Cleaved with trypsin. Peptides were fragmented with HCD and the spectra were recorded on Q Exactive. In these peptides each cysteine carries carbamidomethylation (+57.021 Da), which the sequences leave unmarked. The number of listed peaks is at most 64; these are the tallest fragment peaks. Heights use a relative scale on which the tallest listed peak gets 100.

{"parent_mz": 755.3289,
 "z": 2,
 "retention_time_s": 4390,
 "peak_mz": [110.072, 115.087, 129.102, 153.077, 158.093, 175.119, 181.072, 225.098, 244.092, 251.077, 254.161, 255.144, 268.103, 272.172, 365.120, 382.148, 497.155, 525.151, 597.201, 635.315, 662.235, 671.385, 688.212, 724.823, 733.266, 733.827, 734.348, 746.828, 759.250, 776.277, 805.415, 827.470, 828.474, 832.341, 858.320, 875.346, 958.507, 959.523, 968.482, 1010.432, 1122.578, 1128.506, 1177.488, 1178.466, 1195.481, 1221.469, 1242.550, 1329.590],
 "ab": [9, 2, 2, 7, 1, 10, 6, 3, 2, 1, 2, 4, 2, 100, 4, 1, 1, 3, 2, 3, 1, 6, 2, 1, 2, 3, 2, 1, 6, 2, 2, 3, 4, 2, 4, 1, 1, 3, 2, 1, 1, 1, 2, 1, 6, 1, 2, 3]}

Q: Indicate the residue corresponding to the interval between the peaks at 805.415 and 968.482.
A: Taking the difference yields 163.067, in agreement with tyrosine (Y), residue mass 163.063.

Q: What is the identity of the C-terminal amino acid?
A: Arginine, written R.

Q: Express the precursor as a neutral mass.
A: 1508.643 Da. Working: subtract the proton mass 1.00728 from the m/z, then multiply by 2.

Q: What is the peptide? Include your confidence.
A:
#1 (carb)-HSNCYAVFTDPR (90%)

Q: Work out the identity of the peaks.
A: 175.119 y1, 272.172 y2, 635.315 y5, 805.415 y7, 968.482 y8, 1128.506 y9, 1242.550 y10, 1329.590 y11, 181.072 b1, 268.103 b2, 382.148 b3, 776.277 b6, 875.346 b7, 158.093 y1-NH3, 254.161 y2-H2O, 255.144 y2-NH3, 365.120 b3-NH3, 525.151 b4-NH3, 688.212 b5-NH3, 759.250 b6-NH3, 858.320 b7-NH3, 1221.469 b10-NH3, 153.077 a1, 110.072 H immonium

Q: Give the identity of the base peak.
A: m/z 272.172 is y2: the last 2 residues (PR), charge 1+.

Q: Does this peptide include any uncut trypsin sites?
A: Count: 0.